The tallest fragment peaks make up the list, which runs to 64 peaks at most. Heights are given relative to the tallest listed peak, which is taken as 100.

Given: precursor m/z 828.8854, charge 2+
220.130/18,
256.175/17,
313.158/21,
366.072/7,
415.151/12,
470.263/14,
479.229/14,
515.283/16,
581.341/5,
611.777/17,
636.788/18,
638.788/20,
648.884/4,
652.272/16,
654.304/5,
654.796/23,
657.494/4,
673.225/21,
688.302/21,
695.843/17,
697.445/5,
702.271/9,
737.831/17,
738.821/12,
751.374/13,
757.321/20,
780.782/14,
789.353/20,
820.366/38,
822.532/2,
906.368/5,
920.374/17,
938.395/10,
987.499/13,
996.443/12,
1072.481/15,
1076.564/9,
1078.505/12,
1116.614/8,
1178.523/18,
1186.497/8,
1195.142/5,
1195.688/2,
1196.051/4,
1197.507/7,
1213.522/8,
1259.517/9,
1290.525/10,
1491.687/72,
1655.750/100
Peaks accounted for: no assignments
Suggested sequence: unassigned

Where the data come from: Digestion was done with trypsin.